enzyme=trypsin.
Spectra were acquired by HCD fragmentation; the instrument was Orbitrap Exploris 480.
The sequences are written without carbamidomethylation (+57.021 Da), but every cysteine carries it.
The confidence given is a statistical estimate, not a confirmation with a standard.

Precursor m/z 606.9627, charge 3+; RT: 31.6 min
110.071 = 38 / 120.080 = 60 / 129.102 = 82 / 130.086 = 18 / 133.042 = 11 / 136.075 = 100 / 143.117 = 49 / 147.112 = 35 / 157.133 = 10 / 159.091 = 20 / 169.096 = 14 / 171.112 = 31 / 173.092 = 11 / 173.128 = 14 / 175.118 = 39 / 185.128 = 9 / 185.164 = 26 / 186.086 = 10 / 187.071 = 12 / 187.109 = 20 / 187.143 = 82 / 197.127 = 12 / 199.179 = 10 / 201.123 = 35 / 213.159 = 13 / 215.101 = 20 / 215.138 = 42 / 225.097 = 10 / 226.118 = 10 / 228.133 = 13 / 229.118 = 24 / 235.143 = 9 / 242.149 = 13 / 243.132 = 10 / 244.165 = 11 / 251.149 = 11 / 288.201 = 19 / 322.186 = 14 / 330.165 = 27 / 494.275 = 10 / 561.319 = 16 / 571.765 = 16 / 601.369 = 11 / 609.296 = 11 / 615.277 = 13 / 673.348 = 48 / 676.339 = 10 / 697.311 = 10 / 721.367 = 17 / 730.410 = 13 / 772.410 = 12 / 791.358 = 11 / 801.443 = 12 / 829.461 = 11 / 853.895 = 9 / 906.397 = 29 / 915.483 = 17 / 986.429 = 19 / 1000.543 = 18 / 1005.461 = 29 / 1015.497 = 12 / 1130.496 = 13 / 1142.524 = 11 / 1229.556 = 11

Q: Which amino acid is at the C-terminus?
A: R = arginine.

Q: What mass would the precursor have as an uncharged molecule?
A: 1817.866 Da, i.e. (m/z − 1.00728) × 3.

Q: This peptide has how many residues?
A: Length: 16 residues.

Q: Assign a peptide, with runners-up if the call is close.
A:
- VDIVYSHVDDDGVMVR | 0.99

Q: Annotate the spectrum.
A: 136.075 [imm Y], 175.118 [y1], 110.071 [imm H], 906.397 [y8], 1005.461 [y9], 330.165 [y6-NH3²⁺], 187.109 [a2], 215.101 [b2], 571.765 [y10²⁺], 561.319 [y5], 615.277 [y11²⁺], 1229.556 [y11], 791.358 [y7], 1142.524 [y10], 676.339 [y6]